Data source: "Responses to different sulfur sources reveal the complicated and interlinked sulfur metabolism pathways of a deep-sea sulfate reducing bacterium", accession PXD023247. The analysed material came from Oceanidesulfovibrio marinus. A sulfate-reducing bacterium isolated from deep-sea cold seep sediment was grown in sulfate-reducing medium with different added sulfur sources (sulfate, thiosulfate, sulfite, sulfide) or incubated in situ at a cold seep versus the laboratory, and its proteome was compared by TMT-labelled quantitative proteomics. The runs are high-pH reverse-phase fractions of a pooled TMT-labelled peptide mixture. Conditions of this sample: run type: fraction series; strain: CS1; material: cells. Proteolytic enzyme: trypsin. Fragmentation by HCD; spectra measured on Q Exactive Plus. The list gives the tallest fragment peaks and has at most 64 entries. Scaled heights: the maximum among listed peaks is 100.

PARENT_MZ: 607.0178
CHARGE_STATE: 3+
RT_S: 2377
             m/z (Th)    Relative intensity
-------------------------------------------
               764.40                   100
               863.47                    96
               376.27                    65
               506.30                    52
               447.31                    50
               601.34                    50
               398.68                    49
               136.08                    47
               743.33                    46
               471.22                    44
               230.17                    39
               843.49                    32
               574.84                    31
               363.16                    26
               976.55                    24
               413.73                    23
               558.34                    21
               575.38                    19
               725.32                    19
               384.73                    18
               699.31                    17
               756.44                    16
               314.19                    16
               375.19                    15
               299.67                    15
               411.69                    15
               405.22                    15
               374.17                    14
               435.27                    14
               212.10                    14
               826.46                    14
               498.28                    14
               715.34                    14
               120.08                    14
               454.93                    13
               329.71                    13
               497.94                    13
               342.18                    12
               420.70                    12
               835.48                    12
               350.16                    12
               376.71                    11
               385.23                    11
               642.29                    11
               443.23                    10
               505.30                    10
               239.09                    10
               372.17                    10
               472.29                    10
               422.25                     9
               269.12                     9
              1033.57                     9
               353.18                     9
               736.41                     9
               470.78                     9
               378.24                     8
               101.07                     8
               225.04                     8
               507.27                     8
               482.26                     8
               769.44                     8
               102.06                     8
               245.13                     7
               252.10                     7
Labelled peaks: 376.27 -> y1, 447.31 -> y2, 329.71 -> y4 2+, 843.49 -> y6, 422.25 -> y6 2+, 472.29 -> b2, 601.34 -> b3, 764.40 -> b4, 863.47 -> b5, 976.55 -> b6, 1033.57 -> b7, 558.34 -> y3-NH3, 769.44 -> y5-NH3, 384.73 -> y5-H2O 2+, 385.23 -> y5-NH3 2+, 826.46 -> y6-NH3, 413.73 -> y6-NH3 2+, 736.41 -> a4, 835.48 -> a5, 212.10 -> QT(-18.01) internal, 269.12 -> GQT(-18.01) internal, 101.07 -> imm(Q), 102.06 -> imm(E), 136.08 -> imm(Y), 230.17 -> cleaved tag
Candidate peptides:
  (+229.16)-LEEYVIGQT(-18.01)QAK(+229.16), 90%
PTMs: a TMT 6/10/11-plex tag on the N-terminus, dehydration on T9 and a TMT 6/10/11-plex tag on K12; Protein match: ATP-dependent Clp protease ATP-binding subunit ClpX (clpX, A0A6P1ZF81); Precursor neutral mass: 1818.032 Da